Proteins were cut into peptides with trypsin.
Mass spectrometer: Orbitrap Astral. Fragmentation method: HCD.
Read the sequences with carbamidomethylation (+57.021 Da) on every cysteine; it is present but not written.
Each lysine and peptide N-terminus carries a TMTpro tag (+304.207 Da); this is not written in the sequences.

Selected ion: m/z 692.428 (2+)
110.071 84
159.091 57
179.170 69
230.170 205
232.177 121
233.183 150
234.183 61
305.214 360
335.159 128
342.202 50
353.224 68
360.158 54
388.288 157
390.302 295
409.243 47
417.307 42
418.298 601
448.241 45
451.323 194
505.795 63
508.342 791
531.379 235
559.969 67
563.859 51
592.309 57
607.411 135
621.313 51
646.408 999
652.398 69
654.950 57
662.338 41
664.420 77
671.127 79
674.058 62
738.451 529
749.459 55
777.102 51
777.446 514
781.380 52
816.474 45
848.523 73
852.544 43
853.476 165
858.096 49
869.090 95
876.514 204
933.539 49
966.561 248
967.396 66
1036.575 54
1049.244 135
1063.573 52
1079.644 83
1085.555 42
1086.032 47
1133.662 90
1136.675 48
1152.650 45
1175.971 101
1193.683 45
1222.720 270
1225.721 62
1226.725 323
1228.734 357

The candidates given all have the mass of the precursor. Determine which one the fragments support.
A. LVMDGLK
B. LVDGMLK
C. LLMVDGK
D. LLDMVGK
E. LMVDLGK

D - LLDMVGK.

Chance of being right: 99%
Annotated peaks:
  305.214 intact tag
  360.158 internal LDM
  390.302 a1
  418.298 b1
  451.323 y1
  508.342 y2
  531.379 b2
  607.411 y3
  646.408 b3
  738.451 y4
  749.459 a4
  777.446 b4
  848.523 a5
  853.476 y5
  876.514 b5
  933.539 b6
  966.561 y6